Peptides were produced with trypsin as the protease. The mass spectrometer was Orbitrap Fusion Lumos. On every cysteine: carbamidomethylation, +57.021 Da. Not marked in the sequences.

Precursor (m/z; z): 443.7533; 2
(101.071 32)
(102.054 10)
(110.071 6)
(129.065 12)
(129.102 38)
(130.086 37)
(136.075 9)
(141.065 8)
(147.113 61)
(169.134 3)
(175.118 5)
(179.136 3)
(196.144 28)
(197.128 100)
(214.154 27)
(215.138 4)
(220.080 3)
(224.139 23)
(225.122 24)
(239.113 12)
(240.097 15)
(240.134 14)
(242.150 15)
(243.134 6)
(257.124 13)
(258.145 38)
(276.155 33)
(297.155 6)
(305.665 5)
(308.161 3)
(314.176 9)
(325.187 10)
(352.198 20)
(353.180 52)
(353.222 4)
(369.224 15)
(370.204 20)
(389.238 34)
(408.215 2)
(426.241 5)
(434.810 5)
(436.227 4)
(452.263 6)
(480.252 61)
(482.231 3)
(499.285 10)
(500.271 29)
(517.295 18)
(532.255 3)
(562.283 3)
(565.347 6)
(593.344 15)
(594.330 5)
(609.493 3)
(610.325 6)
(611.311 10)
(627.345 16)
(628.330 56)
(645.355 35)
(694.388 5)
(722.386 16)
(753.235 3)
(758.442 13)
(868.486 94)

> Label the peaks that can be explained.
y1 = 147.11 | y2 = 276.16 | y3 = 389.24 | y4 = 517.30 | y5 = 645.36 | y6 = 758.44 | b2 = 242.15 | b3 = 370.20 | y1-H2O = 129.10 | y1-NH3 = 130.09 | y2-H2O = 258.15 | y4-H2O = 499.29 | y4-NH3 = 500.27 | y5-H2O = 627.35 | y5-NH3 = 628.33 | y5-H2O++ = 314.18 | b2-H2O = 224.14 | b2-NH3 = 225.12 | b3-H2O = 352.20 | b3-NH3 = 353.18 | b4-H2O = 480.25 | b5-H2O = 593.34 | b5-NH3 = 594.33 | b6-H2O = 722.39 | a1 = 101.07 | a2 = 214.15 | int LE-CO = 215.14 | int LE = 243.13 | int QQ = 257.12 | Imm-E = 102.05

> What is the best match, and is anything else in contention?
* QLQQLEK	high

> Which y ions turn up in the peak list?
y1, y2, y3, y4, y5 and y6.

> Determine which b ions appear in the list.
b2 and b3.